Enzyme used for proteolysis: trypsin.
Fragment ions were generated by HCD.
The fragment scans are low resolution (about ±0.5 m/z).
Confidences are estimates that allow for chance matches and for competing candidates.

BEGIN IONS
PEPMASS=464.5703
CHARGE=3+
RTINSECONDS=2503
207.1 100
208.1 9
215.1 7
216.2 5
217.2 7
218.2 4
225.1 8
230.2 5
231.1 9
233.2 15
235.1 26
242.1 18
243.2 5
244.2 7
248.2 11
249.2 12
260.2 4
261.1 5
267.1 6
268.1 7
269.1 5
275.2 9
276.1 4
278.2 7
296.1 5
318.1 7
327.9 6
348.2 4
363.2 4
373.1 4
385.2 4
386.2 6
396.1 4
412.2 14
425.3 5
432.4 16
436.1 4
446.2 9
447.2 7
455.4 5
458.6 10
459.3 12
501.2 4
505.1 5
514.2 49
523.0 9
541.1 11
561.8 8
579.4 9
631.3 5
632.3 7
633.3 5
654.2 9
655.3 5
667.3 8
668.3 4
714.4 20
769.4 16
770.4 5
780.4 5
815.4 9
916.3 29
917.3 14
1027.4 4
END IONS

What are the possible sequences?
SFLQFDIEHGAK
Reliability: almost certain, 99%

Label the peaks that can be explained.
* 207.1 = a_2
* 235.1 = b_2
* 275.2 = y_3
* 327.9 = y_6^2
* 348.2 = b_3
* 385.2 = y_7^2
* 412.2 = y_4
* 514.2 = y_9-H2O^2 or y_9-NH3^2
* 523.0 = y_9^2
* 541.1 = y_5
* 579.4 = y_10^2
* 654.2 = y_6
* 655.3 = y_6 isotope
* 769.4 = y_7
* 770.4 = y_7 isotope
* 916.3 = y_8
* 917.3 = y_8 isotope

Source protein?
Uncharacterized protein YojO (yojO, O31849), residues 288 to 299.